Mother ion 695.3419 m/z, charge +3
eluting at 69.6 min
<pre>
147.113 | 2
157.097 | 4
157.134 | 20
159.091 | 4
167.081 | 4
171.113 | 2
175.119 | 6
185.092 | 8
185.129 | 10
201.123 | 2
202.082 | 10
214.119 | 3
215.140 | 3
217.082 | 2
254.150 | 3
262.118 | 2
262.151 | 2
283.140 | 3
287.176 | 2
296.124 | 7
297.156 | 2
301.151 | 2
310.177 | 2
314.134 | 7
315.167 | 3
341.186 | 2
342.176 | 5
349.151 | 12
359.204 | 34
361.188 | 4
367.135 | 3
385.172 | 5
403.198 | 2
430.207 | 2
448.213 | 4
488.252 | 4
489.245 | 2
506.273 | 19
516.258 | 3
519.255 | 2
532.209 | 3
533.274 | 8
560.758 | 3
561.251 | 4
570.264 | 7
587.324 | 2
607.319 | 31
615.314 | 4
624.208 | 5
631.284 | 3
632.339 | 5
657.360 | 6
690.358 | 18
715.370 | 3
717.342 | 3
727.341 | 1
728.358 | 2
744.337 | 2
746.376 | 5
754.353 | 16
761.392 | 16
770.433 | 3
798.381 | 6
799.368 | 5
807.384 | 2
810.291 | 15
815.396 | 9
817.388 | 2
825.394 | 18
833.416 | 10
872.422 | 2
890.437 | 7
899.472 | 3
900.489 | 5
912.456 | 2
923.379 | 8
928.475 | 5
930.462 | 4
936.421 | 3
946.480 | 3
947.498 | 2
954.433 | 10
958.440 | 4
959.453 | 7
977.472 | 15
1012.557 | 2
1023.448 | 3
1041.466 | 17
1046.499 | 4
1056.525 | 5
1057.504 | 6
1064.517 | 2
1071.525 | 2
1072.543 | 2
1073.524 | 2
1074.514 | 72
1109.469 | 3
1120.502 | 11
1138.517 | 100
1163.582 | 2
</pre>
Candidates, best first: {"ALSNFVNSLPSEAM[+15.9949]TFPSR": "near certain, 99%"}
PTMs: oxidation on M14 | Formula: C91H142N24O30S | Calculated mass: 2083.0044 Da | Error: -0.3 ppm | Matched intensity: 77% | Bond coverage: 15 of 18 | Protein match: Presequence protease, mitochondrial (SMACR_03968, A0A8S9A362) | Position in protein: 792-810 | Protein's organism: Sordaria macrospora
Labelled peaks:
int(PS-CO): 157.097
a2: 157.134
int(PS-H2O): 167.081
y1: 175.119
int(PS): 185.092
b2: 185.129
int(LS): 201.123
int(SN): 202.082
int(VN): 214.119
int(SE): 217.082
b3-H2O: 254.150
int(NF): 262.118
y2: 262.151
int(VNS-H2O): 283.140
int(PSE-H2O): 296.124
int(LSN-H2O): 297.156
int(VNS): 301.151
int(PSE): 314.134
int(LSN): 315.167
y3-NH3: 342.176
int(SNF): 349.151
y3: 359.204
int(NFV): 361.188
int(PSEA): 385.172
y4-NH3: 489.245
y4: 506.273
int(PSEAM[+15.9949]): 532.209
b5: 533.274
y10-H2O++: 560.758
y10-NH3++: 561.251
y5: 607.319
b6-NH3: 615.314
b6: 632.339
y6-CH4SO: 690.358
b7: 746.376
y6: 754.353
y7-CH4SO: 761.392
y7-H2O: 807.384
b8-H2O: 815.396
y7: 825.394
b8: 833.416
y8-CH4SO: 890.437
y8-H2O: 936.421
y8: 954.433
y9-CH4SO: 977.472
y9-H2O: 1023.448
y9: 1041.466
y10-CH4SO: 1074.514
y10-H2O: 1120.502
y10: 1138.517

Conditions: Organism(s): Sordaria macrospora. Conditions of this sample: strain: R19027 (wild type); genotype: wild type; genome: PRJNA391581; material: mycelium; time: 7 days; medium: BMM liquid medium; method: trypsin digestion, pH 8. Protease used: trypsin.